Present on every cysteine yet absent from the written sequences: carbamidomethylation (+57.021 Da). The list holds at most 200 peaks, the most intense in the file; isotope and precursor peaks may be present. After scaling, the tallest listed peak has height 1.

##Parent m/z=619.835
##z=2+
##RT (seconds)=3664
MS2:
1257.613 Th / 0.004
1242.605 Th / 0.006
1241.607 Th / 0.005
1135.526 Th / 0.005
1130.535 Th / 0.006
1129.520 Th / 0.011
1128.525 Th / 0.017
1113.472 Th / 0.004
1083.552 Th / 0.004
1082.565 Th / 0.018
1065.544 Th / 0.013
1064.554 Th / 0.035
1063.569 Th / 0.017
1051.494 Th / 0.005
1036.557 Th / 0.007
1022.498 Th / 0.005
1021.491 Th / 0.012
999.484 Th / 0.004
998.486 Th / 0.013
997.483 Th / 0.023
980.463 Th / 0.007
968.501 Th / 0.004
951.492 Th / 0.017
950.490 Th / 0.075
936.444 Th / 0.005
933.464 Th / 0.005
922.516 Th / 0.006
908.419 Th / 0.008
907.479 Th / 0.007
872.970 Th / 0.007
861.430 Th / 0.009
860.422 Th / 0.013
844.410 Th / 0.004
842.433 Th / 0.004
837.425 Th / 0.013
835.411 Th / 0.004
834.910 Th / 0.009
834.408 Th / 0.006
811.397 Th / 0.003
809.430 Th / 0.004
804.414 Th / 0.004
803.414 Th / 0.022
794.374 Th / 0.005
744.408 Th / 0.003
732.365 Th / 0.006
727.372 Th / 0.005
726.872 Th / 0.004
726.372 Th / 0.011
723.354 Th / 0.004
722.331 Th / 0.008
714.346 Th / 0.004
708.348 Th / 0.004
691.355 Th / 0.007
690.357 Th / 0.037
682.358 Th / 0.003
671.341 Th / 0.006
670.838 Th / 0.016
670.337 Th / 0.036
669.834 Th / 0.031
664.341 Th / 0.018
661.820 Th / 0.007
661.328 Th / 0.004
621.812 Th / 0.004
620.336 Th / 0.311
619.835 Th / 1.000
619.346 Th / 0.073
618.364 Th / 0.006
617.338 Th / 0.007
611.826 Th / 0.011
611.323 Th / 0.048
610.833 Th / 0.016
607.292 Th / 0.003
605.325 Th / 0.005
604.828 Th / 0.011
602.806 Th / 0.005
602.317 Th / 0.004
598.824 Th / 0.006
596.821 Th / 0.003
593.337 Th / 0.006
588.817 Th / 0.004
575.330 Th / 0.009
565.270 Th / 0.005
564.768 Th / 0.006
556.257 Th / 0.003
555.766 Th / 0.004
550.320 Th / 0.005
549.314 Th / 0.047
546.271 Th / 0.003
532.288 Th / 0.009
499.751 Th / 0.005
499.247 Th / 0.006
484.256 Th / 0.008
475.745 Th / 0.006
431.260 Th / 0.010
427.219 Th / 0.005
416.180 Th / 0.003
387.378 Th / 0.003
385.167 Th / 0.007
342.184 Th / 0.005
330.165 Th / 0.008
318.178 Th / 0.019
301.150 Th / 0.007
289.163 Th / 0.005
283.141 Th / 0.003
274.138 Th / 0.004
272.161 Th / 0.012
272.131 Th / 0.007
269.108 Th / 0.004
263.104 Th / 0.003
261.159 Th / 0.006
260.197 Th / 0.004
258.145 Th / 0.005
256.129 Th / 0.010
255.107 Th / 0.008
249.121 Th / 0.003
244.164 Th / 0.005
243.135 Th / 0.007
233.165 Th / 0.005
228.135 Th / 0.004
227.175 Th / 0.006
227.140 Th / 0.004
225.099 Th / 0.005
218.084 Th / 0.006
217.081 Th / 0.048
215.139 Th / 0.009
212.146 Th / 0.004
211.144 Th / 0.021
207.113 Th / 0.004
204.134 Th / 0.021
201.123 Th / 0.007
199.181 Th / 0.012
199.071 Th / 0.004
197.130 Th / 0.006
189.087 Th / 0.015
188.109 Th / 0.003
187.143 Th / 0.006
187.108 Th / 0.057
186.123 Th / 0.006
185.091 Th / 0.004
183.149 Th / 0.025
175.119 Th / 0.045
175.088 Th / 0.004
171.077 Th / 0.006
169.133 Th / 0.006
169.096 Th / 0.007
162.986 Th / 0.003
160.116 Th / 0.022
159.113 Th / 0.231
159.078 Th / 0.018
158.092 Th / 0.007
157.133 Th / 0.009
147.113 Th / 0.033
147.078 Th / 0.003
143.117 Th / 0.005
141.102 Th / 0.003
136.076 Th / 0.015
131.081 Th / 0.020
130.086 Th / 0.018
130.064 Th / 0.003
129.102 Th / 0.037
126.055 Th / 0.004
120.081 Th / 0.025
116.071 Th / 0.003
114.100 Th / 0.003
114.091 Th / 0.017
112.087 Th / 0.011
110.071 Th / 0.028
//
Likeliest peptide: SAIFRDFLNR
Confidence in the match: near certain, 99%
Runners-up: none in contention
Formula: C56H87N17O15
Theoretical neutral mass: 1237.6568 Da
Backbone bonds with an ion: 7 of 9
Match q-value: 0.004
Measured neutral mass: 1237.655 Da
Peptide ends: one end was not made by the enzyme
Peak assignments:
175.119 y1
289.163 y2
549.314 y4
664.341 y5
484.256 y7(2+)
159.078 b2
272.161 b3
575.330 b5
690.357 b6
837.425 b7
1064.554 b9
158.092 y1-17
532.288 y4-17
803.414 y6-17
950.490 y7-17
475.745 y7-17(2+)
1063.569 y8-17
131.081 a2
244.164 a3
809.430 a7
1036.557 a9
610.833 p-18(2+)
611.323 p-17(2+)
619.835 p(2+)
112.087 imm. R-17
120.081 imm. F
550.320 y4+i
611.826 p-17(2+)+i
620.336 p(2+)+i
691.355 b6+i
804.414 y6-17+i
951.492 y7-17+i

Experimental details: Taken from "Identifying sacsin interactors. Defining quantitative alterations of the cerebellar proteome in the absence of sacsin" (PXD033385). Species listed for the study: Homo sapiens and Mus musculus. Experimental condition: strain: C57BL/6; material: cerebellum; genotype: wild type; extract: whole tissue lysate (8 M urea); method: Orbitrap Exploris 480. For digestion, trypsin was used. How were the ions fragmented? By HCD.